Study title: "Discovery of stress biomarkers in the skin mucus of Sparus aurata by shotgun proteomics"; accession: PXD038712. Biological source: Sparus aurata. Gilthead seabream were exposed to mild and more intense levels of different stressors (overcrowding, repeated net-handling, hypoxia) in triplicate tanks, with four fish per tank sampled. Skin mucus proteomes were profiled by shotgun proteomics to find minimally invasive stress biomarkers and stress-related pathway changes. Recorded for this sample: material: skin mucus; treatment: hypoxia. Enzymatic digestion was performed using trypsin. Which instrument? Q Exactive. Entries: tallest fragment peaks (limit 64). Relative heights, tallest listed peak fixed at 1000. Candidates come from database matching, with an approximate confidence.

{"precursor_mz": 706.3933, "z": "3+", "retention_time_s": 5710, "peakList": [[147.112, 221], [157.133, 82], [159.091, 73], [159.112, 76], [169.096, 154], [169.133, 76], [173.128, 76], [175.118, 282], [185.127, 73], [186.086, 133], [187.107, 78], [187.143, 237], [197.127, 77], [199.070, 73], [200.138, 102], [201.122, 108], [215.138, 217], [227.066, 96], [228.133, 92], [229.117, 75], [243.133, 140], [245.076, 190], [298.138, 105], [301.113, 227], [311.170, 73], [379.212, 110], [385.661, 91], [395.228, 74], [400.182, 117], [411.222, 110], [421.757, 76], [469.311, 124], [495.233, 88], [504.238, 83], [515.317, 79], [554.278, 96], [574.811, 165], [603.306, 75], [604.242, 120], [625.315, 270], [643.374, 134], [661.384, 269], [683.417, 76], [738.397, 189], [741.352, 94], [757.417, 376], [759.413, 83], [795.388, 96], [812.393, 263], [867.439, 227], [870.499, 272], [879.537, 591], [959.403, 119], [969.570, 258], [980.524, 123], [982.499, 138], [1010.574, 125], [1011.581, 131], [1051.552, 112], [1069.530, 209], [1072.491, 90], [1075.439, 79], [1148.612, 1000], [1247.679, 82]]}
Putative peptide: KISSVQNIVPALEIANQHR [90%]
PTMs: none
Calculated mass: 2116.1753 Da
Error: -8.1 ppm
Share of listed intensity explained: 39%
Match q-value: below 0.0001
Order not fixed by the main ion series: K1-V5, N16-H18
Matched peaks:
* 175.118 = y1 +R
* 554.278 = y4 +NQH
* 625.315 = y5 +A
* 738.397 = y6 +I
* 867.439 = y7 +E
* 980.524 = y8 +L
* 1051.552 = y9 +A
* 1148.612 = y10 +P
* 574.811 = y10++
* 1247.679 = y11 +V
* 515.317 = b5
* 643.374 = b6 +Q
* 757.417 = b7 +N
* 379.212 = b7++
* 870.499 = b8 +I
* 969.570 = b9 +V
* 411.222 = internal PALE